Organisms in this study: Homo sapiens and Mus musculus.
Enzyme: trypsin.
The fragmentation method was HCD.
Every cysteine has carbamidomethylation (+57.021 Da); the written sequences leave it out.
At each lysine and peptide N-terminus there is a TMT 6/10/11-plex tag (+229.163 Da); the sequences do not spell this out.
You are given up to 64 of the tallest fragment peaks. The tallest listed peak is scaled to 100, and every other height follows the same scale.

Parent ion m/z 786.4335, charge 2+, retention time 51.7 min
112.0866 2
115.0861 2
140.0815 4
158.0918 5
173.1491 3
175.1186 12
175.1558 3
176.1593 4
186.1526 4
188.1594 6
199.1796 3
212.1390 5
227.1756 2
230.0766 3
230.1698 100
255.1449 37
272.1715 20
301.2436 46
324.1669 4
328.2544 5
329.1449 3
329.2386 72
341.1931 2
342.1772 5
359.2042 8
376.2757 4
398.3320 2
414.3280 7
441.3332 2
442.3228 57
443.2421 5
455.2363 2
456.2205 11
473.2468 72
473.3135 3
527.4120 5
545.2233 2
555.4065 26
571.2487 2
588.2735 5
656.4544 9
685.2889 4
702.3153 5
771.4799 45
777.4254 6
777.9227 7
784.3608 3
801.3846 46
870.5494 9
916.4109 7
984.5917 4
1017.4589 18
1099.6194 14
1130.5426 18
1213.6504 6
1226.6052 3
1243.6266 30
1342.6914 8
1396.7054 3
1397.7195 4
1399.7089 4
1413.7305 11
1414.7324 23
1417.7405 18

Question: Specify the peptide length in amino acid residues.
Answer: Peptide length = 12 residues.

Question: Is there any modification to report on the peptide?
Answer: None to report.

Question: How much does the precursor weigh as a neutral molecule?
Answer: It is 1570.852 Da, since (m/z − 1.00728) × 2 gives that value.

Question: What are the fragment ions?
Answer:
175.1186,y1 +R
272.1715,y2 +P
359.2042,y3 +S
473.2468,y4 +N
588.2735,y5 +D
702.3153,y6 +N
801.3846,y7 +V
916.4109,y8 +D
1017.4589,y9 +T
1130.5426,y10 +I
1243.6266,y11 +L
329.2386,b1 +V
442.3228,b2 +L
555.4065,b3 +I
656.4544,b4 +T
771.4799,b5 +D
870.5494,b6 +V
984.5917,b7 +N
1099.6194,b8 +D
158.0918,y1-NH3
255.1449,y2-NH3
341.1931,y3-H2O
342.1772,y3-NH3
455.2363,y4-H2O
456.2205,y4-NH3
571.2487,y5-NH3
685.2889,y6-NH3
784.3608,y7-NH3
1226.6052,y11-NH3
301.2436,a1
414.3280,a2
527.4120,a3
777.4254,prec-H2O++
777.9227,prec-NH3++
199.1796,int(LI-CO)
227.1756,int(LI)
230.0766,int(ND)
329.1449,int(DVN)
112.0866,imm(R-NH3)
230.1698,tag ion

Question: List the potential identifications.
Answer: VLITDVNDNSPR, probability 0.99

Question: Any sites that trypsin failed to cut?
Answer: None present.

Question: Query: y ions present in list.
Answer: y1, y2, y3, y4, y5, y6, y7, y8, y9, y10 and y11.

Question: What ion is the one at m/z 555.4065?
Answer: At m/z 555.4065 the ion is b3, which denotes the first 3 residues (VLI), charge 1+.